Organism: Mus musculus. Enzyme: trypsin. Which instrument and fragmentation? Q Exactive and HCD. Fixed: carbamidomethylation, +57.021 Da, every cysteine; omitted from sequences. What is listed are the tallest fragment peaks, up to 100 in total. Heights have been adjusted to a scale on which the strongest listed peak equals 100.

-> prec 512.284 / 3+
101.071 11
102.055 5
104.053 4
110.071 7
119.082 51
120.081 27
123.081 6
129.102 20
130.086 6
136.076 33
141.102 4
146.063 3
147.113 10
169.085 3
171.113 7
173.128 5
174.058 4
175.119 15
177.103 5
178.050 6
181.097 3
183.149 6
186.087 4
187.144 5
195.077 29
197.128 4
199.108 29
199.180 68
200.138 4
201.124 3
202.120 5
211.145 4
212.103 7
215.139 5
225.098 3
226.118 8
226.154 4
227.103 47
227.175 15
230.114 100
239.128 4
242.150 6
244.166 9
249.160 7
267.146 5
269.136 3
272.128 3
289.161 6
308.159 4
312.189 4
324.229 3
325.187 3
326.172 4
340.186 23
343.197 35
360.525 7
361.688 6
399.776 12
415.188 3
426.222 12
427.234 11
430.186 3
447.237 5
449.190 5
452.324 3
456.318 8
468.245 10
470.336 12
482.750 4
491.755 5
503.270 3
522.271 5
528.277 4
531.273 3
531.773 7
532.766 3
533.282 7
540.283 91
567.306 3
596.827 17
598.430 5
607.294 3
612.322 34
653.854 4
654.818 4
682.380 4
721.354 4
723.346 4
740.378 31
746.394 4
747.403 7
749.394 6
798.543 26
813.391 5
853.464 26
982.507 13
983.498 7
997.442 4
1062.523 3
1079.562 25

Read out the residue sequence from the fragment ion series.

The neutral mass of the precursor (m/z 512.284, 3+) is 1533.830 Da.

Starting from water plus a proton (19.018), the y series reads from the C-terminus:
y1 175.119: +156.101 = R
y2 289.161: +114.042 = N
y3 426.222: +137.061 = H
y5 612.322: +186.100 = a gap that could be S + V
y6 740.378: +128.056 = Q
y7 853.464: +113.086 = L/I
y8 982.507: +129.043 = E
y9 1079.562: +97.055 = P
The last y ion falls 455.28 short of MH+, which corresponds to a gap (residues unknown)

Starting from a proton (1.007), the b series reads from the N-terminus:
b2 230.114: +229.107 = a gap that could be Q + T
b3 343.197: +113.083 = L/I
b? 682.380: +339.183 = a gap (residues unknown)

Given the precursor mass, the b ion at 343.197 and the y ion at 1079.562 break bonds that are 113.09 apart: L/I

Together the steps give <229.107>LLPELQ<186.100>HNR, with each open stretch written as its mass. I and L are not distinguished.

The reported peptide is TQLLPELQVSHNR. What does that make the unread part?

- TQ: calculated 229.106, observed 229.107
- VS: calculated 186.100, observed 186.100
Peptide mass: 1533.826 Da (calculated).

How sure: 99%
What each peak is:
175.119	y_1
289.161	y_2
426.222	y_3
612.322	y_5
740.378	y_6
853.464	y_7
427.234	y_7++
982.507	y_8
491.755	y_8++
1079.562	y_9
540.283	y_9++
596.827	y_10++
230.114	b_2
343.197	b_3
682.380	b_6
723.346	y_6-NH3
361.688	y_6-H2O++
482.750	y_8-H2O++
1062.523	y_9-NH3
531.273	y_9-H2O++
531.773	y_9-NH3++
212.103	b_2-H2O
325.187	b_3-H2O
326.172	b_3-NH3
202.120	a_2
183.149	int(LP-CO)
199.108	int(PE-CO)
199.180	int(LL-CO)
211.145	int(LP)
225.098	int(SH)
227.103	int(PE)
227.175	int(LL)
242.150	int(QL)
324.229	int(LLP)
340.186	int(LPE)
468.245	int(PELQ)
101.071	immonium Q
102.055	immonium E
110.071	immonium H